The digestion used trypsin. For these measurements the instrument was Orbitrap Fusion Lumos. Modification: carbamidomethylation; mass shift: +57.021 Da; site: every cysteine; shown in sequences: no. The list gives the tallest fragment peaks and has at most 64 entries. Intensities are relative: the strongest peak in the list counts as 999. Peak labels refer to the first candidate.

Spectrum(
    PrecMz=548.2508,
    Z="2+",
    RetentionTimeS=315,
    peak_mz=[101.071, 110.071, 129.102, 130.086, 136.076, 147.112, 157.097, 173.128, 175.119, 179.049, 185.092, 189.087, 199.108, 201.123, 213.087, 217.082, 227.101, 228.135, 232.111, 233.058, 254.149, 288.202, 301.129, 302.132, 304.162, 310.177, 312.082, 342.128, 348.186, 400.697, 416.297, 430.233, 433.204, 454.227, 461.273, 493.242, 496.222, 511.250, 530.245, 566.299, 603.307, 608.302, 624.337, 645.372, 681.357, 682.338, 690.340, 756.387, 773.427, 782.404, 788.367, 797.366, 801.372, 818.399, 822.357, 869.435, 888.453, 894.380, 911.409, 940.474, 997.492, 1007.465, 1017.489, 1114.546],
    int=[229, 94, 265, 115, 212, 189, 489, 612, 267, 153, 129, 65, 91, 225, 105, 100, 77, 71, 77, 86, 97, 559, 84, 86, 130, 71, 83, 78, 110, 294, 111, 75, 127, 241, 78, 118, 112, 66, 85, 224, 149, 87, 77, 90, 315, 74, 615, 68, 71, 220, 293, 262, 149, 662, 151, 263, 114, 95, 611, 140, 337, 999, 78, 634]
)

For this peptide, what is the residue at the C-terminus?
Lysine, symbol K.

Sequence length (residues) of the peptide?
A total of 10 residues.

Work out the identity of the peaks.
ion	m/z
y(1) +K	147.11
y(2) +Y	310.18
y(4) +SG	454.23
y(6) +DI	682.34
y(7) +D	797.37
y(8) +N	911.41
b(2) +SP	185.09
y(1)-H2O	129.10
y(1)-NH3	130.09
y(8)-NH3	894.38
y(9)-NH3^2	496.22
a(2)	157.10
immonium Y	136.08

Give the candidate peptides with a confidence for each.
1. SPNDDISGYK	0.99

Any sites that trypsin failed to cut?
No missed cleavages.

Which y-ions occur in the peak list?
y1, y2, y4, y6, y7 and y8.

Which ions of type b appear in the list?
b2.

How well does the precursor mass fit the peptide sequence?
Calc. m/z 548.2513, error -0.9 ppm.